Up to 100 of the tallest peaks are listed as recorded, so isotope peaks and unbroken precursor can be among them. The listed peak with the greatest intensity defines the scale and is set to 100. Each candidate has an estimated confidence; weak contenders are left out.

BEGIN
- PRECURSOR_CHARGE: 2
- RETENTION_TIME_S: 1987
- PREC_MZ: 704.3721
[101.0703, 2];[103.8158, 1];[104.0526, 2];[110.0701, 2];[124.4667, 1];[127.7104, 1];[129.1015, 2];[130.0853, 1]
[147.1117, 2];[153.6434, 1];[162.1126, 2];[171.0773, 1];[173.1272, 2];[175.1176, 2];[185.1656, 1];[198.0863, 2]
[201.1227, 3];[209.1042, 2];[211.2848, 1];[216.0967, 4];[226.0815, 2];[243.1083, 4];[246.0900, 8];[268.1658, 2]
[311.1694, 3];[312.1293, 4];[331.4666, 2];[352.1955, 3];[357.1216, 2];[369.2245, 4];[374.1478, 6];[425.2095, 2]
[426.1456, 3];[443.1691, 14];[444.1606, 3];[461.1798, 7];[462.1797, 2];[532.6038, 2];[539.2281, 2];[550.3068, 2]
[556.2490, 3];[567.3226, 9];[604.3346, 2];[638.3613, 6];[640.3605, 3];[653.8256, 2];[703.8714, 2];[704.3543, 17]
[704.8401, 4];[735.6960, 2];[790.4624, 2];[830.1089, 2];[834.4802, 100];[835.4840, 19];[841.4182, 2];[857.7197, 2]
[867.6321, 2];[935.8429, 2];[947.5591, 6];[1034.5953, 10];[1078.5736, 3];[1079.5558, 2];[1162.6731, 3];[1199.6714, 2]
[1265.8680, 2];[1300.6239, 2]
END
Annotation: 175.1176 -> y1+, 369.2245 -> y3+, 567.3226 -> y5+, 638.3613 -> y6+, 834.4802 -> y8+, 947.5591 -> y9+, 1034.5953 -> y10+, 246.0900 -> b2+, 374.1478 -> b3+, 461.1798 -> b4+, 841.4182 -> b8+, 352.1955 -> y3-NH3+, 311.1694 -> y6-NH3++, 357.1216 -> b3-NH3+, 443.1691 -> b4-H2O+, 556.2490 -> b5-H2O+, 173.1272 -> int(SI-CO), 198.0863 -> int(QS-H2O), 201.1227 -> int(SI), 216.0967 -> int(QS), 243.1083 -> int(NQ), 268.1658 -> int(PVA), 101.0703 -> Q immonium, 104.0526 -> M immonium, 462.1797 -> b4+ 13C, 835.4840 -> y8+ 13C
Sequence: MNQSIPVAPTPPR (99%)
Elemental formula: C61H102N18O18S; Calculated mass: 1406.7340 Da; Bonds covered: 8 of 12; Observed mass: 1406.730 Da

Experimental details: Recorded for this sample: run type: standard. Note that fragmentation was by HCD. These are synthetic peptides, not a digest.